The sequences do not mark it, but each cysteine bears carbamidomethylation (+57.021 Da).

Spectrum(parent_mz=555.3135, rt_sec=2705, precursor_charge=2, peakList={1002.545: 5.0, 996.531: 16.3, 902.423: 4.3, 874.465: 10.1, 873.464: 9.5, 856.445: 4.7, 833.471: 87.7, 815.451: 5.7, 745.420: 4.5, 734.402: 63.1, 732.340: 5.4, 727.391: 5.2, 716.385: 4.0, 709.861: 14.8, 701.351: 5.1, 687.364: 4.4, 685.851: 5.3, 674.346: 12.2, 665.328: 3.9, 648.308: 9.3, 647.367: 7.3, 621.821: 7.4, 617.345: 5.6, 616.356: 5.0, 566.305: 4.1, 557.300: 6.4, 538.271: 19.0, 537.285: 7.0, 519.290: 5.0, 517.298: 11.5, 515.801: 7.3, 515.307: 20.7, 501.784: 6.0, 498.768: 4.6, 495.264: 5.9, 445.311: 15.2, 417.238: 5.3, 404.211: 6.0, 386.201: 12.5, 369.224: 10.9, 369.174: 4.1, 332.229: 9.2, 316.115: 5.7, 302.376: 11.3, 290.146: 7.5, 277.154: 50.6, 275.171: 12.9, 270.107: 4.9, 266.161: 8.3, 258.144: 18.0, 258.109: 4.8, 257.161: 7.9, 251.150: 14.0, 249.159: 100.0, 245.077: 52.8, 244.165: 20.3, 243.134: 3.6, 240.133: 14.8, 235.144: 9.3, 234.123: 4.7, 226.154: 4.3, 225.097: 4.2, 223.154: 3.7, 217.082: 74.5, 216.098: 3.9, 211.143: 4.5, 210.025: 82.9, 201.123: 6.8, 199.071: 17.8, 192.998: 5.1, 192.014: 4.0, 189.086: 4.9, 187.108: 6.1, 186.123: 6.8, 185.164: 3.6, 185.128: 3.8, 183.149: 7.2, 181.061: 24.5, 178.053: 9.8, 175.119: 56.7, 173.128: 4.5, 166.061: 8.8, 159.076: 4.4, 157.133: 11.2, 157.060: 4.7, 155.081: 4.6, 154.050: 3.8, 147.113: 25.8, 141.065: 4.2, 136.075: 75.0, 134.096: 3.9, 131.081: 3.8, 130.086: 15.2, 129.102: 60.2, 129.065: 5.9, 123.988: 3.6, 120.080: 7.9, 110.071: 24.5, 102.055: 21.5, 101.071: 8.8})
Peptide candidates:
1. LYVSSDLGKK	confident, 99%
Mods: none; Precursor error: -0.3 ppm; Backbone bonds with an ion: 7 of 9; Order not fixed by the main ion series: S5-D6, G8-K9
Fragment matches: 129.102 = y1-H2O+, 130.086 = y1-NH3+, 136.075 = imm(Y), 147.113 = y1+, 249.159 = a2+, 277.154 = b2+, 332.229 = y3+, 417.238 = y8++, 445.311 = y4+, 498.768 = y9++, 647.367 = y6+, 716.385 = y7-H2O+, 734.402 = y7+, 815.451 = y8-H2O+, 833.471 = y8+, 996.531 = y9+
Further peaks fit a co-eluting peptide: DEASEEKEQVLEQK (3+), giving 245.077 = b2+, 275.171 = y2+, 316.115 = b3+, 404.211 = y3+, 517.298 = y4+, 616.356 = y5+, 873.464 = y7+

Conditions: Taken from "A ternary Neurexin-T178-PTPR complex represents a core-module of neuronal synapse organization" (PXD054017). Species in the dataset: Mus musculus and Rattus norvegicus. Brain or neuron membrane fractions solubilized in CL-91, affinity-purified, run briefly on SDS-PAGE, lanes cut in two sections, in-gel trypsin digest; nanoLC C18, acetic acid/acetonitrile gradient, Orbitrap Elite (CID top10) or Q Exactive HF-X (HCD top25), positive mode. Protease used: trypsin. The peptide ions were fragmented by HCD.